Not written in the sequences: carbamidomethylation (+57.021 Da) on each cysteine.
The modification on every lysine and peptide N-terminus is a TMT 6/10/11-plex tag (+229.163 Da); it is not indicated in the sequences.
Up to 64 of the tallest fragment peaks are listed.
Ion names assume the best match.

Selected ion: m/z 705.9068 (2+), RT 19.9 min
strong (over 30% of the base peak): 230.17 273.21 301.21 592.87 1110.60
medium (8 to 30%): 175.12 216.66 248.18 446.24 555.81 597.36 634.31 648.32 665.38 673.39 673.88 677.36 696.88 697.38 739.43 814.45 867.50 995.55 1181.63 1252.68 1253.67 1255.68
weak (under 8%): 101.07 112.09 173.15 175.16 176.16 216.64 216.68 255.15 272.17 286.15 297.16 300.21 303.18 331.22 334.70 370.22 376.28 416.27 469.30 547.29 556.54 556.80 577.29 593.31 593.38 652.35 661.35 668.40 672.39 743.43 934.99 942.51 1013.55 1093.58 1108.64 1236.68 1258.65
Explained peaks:
| m/z | ion |
|---|---|
| 101.07 | imm(Q) |
| 112.09 | imm(R-NH3) |
| 175.12 | y1 |
| 230.17 | whole tag |
| 273.21 | a1 |
| 286.15 | y2-NH3 |
| 297.16 | int. PAQ |
| 301.21 | b1 |
| 303.18 | y2 |
| 416.27 | y3 |
| 469.30 | b3 |
| 547.29 | y10-NH3²⁺ |
| 555.81 | y10²⁺ |
| 597.36 | b4 |
| 668.40 | b5 |
| 672.39 | y5 |
| 697.38 | p-NH3²⁺ |
| 739.43 | b6 |
| 743.43 | y6 |
| 814.45 | y7 |
| 867.50 | b7 |
| 942.51 | y8 |
| 995.55 | b8 |
| 1013.55 | y9 |
| 1093.58 | y10-NH3 |
| 1108.64 | b9 |
| 1110.60 | y10 |
| 1236.68 | b10 |
Potential peptides:
1. APAQAAQQLQR (very high, 99%)
Formula: C57[13C]4H104N19[15N]O18
Monoisotopic mass: 1409.7942 Da
Precursor error: +3.4 ppm
Share of listed intensity explained: 56%
Cleavages seen: 10 of 10
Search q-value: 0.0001
Protein match: Interleukin-1 receptor-associated kinase 1 (Irak1, A0A0G2JYX9)
Protein's organism: Rattus norvegicus
Neutral mass: 1409.799 Da
Order taken from the database: none

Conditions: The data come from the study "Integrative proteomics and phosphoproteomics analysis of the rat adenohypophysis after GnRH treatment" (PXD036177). The sample originates from Rattus norvegicus. Sample details: material: adenohypophysis; multiplexed conditions: negative control and GnRH (gonadorelin) treated. The proteins had been digested by trypsin. Fragment spectra were generated by HCD and measured on Q Exactive HF.